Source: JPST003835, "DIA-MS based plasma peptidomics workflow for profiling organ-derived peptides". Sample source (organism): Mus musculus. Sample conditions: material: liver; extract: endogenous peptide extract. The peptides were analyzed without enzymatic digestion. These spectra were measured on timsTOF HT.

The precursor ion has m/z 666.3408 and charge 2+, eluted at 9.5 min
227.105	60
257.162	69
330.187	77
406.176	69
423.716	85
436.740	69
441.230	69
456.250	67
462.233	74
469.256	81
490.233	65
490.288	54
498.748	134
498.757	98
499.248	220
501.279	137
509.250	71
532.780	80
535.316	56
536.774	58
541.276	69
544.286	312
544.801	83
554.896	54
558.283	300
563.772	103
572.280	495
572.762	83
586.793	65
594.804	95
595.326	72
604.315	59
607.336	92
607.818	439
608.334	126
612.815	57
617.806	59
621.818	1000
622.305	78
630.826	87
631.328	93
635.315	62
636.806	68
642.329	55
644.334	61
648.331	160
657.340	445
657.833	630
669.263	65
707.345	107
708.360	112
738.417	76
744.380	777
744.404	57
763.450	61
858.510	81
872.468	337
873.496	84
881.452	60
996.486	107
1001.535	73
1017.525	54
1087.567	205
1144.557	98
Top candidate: (+42.01)-TTSQKHRDFVA [almost certain]
Modifications: acetylation on the N-terminus
Intensity explained: 56%
Bond coverage: 8 of 10
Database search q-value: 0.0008
Ions assigned:
227.105	60 [b2-H2O]
257.162	69 [int. QK]
330.187	77 [?]
406.176	69 [?]
423.716	85 [?]
436.740	69 [y7++]
441.230	69 [b7++]
456.250	67 [?]
462.233	74 [?]
469.256	81 [?]
490.233	65 [b8-NH3++]
490.288	54 [?]
498.748	134 [b8++]
498.757	98 [?]
499.248	220 [?]
501.279	137 [?]
509.250	71 [?]
532.780	80 [?]
535.316	56 [?]
536.774	58 [?]
541.276	69 [?]
544.286	312 [y9++]
544.801	83 [?]
554.896	54 [?]
558.283	300 [?]
563.772	103 [b9-NH3++]
572.280	495 [b9++]
572.762	83 [?]
586.793	65 [?]
594.804	95 [y10++]
595.326	72 [?]
604.315	59 [?]
607.336	92 [?]
607.818	439 [?]
608.334	126 [?]
612.815	57 [b10-H2O++]
617.806	59 [?]
621.818	1000 [b10++]
622.305	78 [?]
630.826	87 [?]
631.328	93 [?]
635.315	62 [?]
636.806	68 [?]
642.329	55 [?]
644.334	61 [?]
648.331	160 [?]
657.340	445 [p-H2O++]
657.833	630 [p-NH3++]
669.263	65 [?]
707.345	107 [b6-H2O]
708.360	112 [?]
738.417	76 [?]
744.380	777 [y6]
744.404	57 [?]
763.450	61 [?]
858.510	81 [?]
872.468	337 [y7]
873.496	84 [?]
881.452	60 [b7]
996.486	107 [b8]
1001.535	73 [?]
1017.525	54 [?]
1087.567	205 [y9]
1144.557	98 [?]